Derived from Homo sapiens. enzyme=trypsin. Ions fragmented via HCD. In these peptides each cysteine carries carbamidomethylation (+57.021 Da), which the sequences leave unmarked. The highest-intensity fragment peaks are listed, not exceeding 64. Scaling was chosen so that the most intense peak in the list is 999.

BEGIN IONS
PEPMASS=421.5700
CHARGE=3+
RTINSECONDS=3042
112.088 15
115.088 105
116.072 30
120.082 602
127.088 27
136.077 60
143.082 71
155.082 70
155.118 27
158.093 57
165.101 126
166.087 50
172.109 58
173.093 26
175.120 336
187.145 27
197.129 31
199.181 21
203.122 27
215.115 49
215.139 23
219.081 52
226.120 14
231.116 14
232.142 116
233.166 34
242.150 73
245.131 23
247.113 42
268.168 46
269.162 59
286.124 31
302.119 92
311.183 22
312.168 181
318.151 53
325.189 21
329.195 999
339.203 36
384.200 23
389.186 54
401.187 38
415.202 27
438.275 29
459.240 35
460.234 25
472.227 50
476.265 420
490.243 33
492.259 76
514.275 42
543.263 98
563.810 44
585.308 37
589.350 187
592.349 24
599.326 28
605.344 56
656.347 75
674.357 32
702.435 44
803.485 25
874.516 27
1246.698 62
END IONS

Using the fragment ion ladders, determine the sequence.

Precursor m/z = 421.5700, charge = 3+, neutral mass = 1261.688 Da.

y ladder, read from the C-terminal end, beginning with water plus a proton (19.018):
y1 175.120: +156.102 = R
y2 232.142: +57.022 = G
y3 329.195: +97.053 = P
y4 476.265: +147.070 = F
y5 589.350: +113.085 = L/I
y6 702.435: +113.085 = L/I
y7 803.485: +101.050 = T
y8 874.516: +71.031 = A
Intact peptide (MH+) less the final y ion: 388.18 = an unassigned stretch

b ions: N-terminus first, starting mass one proton (1.007):
b2 143.082: +142.075 = tentatively A + A
b3 242.150: +99.068 = V
b4 389.186: +147.036 = M(+15.99)
b? 674.357: +285.171 = an unassigned stretch

Sequence with mass gaps: [gap 142.075]VM[Oxidation]ATLLFPGR. I and L are not distinguished.

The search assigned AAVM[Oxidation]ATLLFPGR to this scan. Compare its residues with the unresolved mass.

142.075 Da is AA, whose residues add up to 142.074.
Calculated mass 1261.685 Da; observed 1261.688 Da.

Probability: 0.90
Identified fragments:
329.195	y3
120.082	Imm-F
476.265	y4
175.120	y1
589.350	y5
312.168	y3-NH3
165.101	y3++
232.142	y2
115.088	a2
543.263	b6-H2O
656.347	b7-H2O
242.150	b3
143.082	b2
155.082	int(PG)
158.093	y1-NH3
389.186	b4
318.151	int(AVM[Oxidation])
219.081	int(M[Oxidation]A)
215.115	y2-NH3
702.435	y6
247.113	int(VM[Oxidation])
459.240	y4-NH3
674.357	b7
197.129	int(TL-H2O)
127.088	int(PG-CO)
187.145	int(TL-CO)
874.516	y8
173.093	int(AT)
803.485	y7
215.139	int(TL)
245.131	int(FP)
311.183	y3-H2O
325.189	b4-CH4SO
112.088	Imm-R-NH3